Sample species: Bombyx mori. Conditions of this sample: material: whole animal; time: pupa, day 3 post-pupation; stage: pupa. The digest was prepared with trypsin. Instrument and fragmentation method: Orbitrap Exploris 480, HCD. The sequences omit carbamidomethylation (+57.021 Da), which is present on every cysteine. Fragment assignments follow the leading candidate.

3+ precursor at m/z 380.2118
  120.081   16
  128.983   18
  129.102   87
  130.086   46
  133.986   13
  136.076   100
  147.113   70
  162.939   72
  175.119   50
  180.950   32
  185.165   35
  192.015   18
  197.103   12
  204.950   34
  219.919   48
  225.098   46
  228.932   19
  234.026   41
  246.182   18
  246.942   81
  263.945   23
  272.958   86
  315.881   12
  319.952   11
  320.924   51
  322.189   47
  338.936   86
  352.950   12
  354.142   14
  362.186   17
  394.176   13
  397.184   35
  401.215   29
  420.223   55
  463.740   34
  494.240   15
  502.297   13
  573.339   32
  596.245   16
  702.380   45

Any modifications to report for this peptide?
Modifications to report: none.

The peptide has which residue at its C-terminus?
Lysine, K.

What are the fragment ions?
| m/z | ion |
|---|---|
| 129.102 | y1-H2O |
| 130.086 | y1-NH3 |
| 147.113 | y1 |
| 185.165 | a2 |
| 246.182 | y2 |
| 354.142 | internal-SHE |
| 420.223 | y8^2 |
| 463.740 | y9^2 |
| 502.297 | y5 |
| 573.339 | y6 |
| 702.380 | y7 |

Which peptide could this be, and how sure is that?
VLSHEAGAQVK (confident, 99%)

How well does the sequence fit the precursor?
Theory gives m/z 380.2120; the error is then -0.6 ppm.

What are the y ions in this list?
y1, y2, y5, y6, y7, y8 and y9.

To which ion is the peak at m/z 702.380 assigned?
That's y7 at m/z 702.380, in other words the last 7 residues (EAGAQVK), charge 1+.

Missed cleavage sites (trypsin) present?
There are none.